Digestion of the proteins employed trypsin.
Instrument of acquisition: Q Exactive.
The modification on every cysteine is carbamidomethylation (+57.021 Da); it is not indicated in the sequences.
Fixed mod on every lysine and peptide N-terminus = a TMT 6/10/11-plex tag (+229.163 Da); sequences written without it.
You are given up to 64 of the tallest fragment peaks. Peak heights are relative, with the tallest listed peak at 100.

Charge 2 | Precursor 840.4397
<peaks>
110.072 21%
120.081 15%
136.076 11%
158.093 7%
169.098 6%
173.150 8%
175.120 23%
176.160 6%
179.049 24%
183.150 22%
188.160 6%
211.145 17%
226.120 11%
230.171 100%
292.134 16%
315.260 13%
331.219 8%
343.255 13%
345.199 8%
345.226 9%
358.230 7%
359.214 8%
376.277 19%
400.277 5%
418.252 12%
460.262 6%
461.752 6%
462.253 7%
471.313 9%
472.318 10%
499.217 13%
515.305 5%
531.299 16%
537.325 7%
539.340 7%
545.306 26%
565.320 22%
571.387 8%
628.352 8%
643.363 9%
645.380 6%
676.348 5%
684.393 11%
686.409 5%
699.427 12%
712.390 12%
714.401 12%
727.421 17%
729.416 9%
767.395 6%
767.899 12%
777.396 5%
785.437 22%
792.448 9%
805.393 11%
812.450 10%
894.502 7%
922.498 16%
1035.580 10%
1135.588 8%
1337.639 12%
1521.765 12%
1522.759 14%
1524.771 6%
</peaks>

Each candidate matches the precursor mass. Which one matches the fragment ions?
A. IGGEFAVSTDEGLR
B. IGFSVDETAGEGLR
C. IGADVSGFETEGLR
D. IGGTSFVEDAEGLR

D - IGGTSFVEDAEGLR.

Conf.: confident
Peaks accounted for:
| m/z | ion |
|---|---|
| 175.120 | y1 |
| 345.226 | y3 |
| 545.306 | y5 |
| 1337.639 | y13 |
| 343.255 | b1 |
| 400.277 | b2 |
| 645.380 | b5 |
| 792.448 | b6 |
| 1135.588 | b9 |
| 158.093 | y1-NH3 |
| 315.260 | a1 |
| 120.081 | immonium F |
| 230.171 | intact tag |